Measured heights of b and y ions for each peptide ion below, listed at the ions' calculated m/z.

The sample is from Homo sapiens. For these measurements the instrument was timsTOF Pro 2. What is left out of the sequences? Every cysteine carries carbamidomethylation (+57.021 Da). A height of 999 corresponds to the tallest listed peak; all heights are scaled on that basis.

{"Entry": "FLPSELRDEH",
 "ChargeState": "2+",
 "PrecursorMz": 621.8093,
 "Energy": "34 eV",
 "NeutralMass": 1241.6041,
 "mz": [285.119,556.247,669.331,798.374,885.406,958.499,982.459],
 "intensity": [413,999,792,827,344,964,758],
 "ann": ["y2","y4","y5","y6","y7","b8","y8"]}

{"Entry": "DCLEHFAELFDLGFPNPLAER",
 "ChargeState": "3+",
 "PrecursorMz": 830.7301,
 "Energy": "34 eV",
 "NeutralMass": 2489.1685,
 "mz": [375.199,398.719,472.253,488.283,501.703,518.192,557.306,558.245,585.336,631.779,655.250,689.293,699.378,745.835,774.345,796.431,802.319,847.880,873.356,943.500,1000.521,1002.399,1113.605,1115.483,1228.632,1262.551,1377.578,1490.662,1547.683],
 "intensity": [138,472,487,138,49,207,404,369,335,335,261,586,207,246,59,999,54,217,54,192,497,241,221,187,74,54,236,54,335],
 "ann": ["y3","y7^2","y8^2","y4","b8^2","b4","y10^2","b9^2","y5","b10^2","b5","b11^2","y6","b12^2","b13^2","y7","b6","b14^2","b7","y8","y9","b8","y10","b9","y11","b10","b11","b12","b13"]}

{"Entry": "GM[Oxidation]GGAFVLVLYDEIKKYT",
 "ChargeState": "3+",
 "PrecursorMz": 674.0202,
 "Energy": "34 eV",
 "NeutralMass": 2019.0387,
 "mz": [283.129,411.224,448.740,530.271,537.213,539.319,636.281,636.348,692.890,742.424,781.445,896.472,908.498,1059.536,1271.688,1384.772],
 "intensity": [335,286,999,314,147,280,175,419,168,77,175,77,189,300,161,363],
 "ann": ["y2","y3","y7^2","y8^2","b6","y4","b7","y10^2","y11^2","y12^2","y6","y7","y16^2","y8","y10","y11"]}

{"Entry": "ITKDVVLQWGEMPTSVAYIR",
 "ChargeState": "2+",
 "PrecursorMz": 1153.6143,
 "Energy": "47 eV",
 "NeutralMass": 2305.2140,
 "mz": [522.303,557.329,656.398,769.482,897.540,906.504,1037.545,1083.620,1223.609,1400.724,1409.688],
 "intensity": [120,360,120,260,400,100,360,240,230,260,999],
 "ann": ["y4","b5","b6","b7","b8","y8","y9","b9","y11","b12","y12"]}

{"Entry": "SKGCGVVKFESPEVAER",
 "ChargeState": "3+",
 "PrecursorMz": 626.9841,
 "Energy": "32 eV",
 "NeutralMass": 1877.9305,
 "mz": [216.134,273.156,304.162,350.685,375.199,394.201,433.186,474.267,482.258,490.208,546.779,589.276,590.295,596.304,603.310,645.838,688.345,695.372,700.362,703.343,723.883,787.394,788.395,803.898,816.440,832.409,896.457,916.437,963.508,1063.505,1092.551,1179.583,1191.600,1290.669,1446.759],
 "intensity": [206,90,159,635,281,162,162,830,151,83,40,999,184,353,538,76,296,159,905,119,126,750,422,130,148,429,155,548,130,819,87,76,368,267,83],
 "ann": ["b2","b3","y2","y6^2","y3","y7^2","b4","y4","b9^2","b5","b10^2","b6","b11^2","y10^2","y5","y11^2","b7","y12^2","y6","b13^2","y13^2","y7","b15^2","y14^2","b8","y15^2","y16^2","y8","b9","y9","b10","b11","y10","y11","y13"]}

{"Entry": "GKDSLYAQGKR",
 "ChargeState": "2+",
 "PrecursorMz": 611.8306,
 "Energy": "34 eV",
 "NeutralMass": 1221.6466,
 "mz": [301.151,360.235,488.294,559.331,722.394,735.367,835.478,922.510,1037.537],
 "intensity": [186,398,539,999,530,239,248,97,469],
 "ann": ["b3","y3","y4","y5","y6","b7","y7","y8","y9"]}

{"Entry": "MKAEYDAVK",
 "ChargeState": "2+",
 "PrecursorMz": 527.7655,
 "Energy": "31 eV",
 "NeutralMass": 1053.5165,
 "mz": [317.218,331.180,432.245,595.309,724.351,738.313,795.388,923.483],
 "intensity": [826,999,419,962,679,579,333,148],
 "ann": ["y3","b3","y4","y5","y6","b6","y7","y8"]}

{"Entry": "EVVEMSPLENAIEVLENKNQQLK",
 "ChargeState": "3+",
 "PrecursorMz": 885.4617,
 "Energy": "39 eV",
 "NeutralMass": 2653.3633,
 "mz": [229.118,328.187,388.255,457.229,501.272,516.314,588.270,607.349,630.357,675.302,728.412,758.452,820.952,872.495,885.439,885.473,942.015,990.542,1001.537,1034.058,1099.578,1114.621,1164.099,1213.633,1213.690,1312.645,1342.733],
 "intensity": [193,330,218,798,266,81,491,677,89,226,201,89,516,403,516,395,97,999,105,604,508,395,411,177,81,81,105],
 "ann": ["b2","b3","y3","b4","y8^2","y4","b5","y10^2","y5","b6","y12^2","y6","y14^2","y7","b8","y15^2","y16^2","y17^2","y8","y18^2","y19^2","y9","y20^2","y21^2","y10","b12","y11"]}